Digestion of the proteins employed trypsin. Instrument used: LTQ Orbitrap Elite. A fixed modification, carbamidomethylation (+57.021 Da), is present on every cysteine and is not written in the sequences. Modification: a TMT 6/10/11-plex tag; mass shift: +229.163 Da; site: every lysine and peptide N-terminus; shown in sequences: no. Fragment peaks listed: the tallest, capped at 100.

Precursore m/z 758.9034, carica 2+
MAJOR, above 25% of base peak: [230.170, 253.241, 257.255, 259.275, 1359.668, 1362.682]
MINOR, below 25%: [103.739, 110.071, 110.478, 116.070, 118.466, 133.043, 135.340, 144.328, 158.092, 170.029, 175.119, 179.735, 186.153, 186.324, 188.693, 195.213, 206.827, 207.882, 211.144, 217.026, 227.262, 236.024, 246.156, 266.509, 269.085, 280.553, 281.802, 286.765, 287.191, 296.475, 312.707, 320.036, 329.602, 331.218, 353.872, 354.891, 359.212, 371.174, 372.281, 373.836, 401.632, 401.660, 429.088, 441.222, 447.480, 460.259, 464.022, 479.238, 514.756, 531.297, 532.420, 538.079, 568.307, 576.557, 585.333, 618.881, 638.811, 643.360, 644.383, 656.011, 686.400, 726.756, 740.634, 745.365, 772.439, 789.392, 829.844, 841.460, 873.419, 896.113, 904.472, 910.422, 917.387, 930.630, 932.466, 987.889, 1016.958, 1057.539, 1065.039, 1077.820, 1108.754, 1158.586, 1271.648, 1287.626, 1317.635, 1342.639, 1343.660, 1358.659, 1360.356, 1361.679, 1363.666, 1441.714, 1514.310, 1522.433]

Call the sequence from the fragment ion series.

The uncharged mass of the precursor at m/z 758.9034 (2+) is 1515.792 Da.

y ions, from the C-terminus, starting at water plus a proton (19.018):
y1 175.119: +156.101 = R
y2 246.156: +71.037 = A
y? 585.333: +339.177 = an open gap
y? 745.365: +160.032 = C(+57.02)
y? 873.419: +128.054 = Q
y? 1057.539: +184.120 = a gap, perhaps A + L/I
y? 1158.586: +101.047 = T
Subtract the last y ion from the whole peptide (MH+): 358.21 = E with the terminal +229.16

Stepping through the b ions from the N-terminus, beginning from a proton (1.007):
b1 359.212: +358.205 = E with the terminal +229.16
b2 460.259: +101.047 = T
b3 531.297: +71.038 = A
b4 644.383: +113.086 = L/I
b5 772.439: +128.056 = Q
b6 932.466: +160.027 = C(+57.02)
b? 1271.648: +339.182 = an open gap
From the last b ion to the whole peptide (MH+ - H2O): 227.14 = a gap, perhaps A + R, or L/I + N, or Q + V

So far the sequence reads ETALQC(339.182 Da)AR, with masses in place of the unread parts. I and L are not distinguished.

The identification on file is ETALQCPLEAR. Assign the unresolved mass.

- PLE: calculated 339.179, observed 339.182
Peptide mass: 1515.792 Da (calculated).

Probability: 99%
Labelled peaks:
175.119 y1 +R
246.156 y2 +A
585.333 y5 +PLE
745.365 y6 +C
873.419 y7 +Q
1057.539 y9 +AL
1158.586 y10 +T
359.212 b1 +E
460.259 b2 +T
531.297 b3 +A
644.383 b4 +L
772.439 b5 +Q
932.466 b6 +C
1271.648 b9 +PLE
158.092 y1-NH3
568.307 y5-NH3
331.218 a1
904.472 a6
371.174 internal CPL
133.043 C(cam) immonium
230.170 whole tag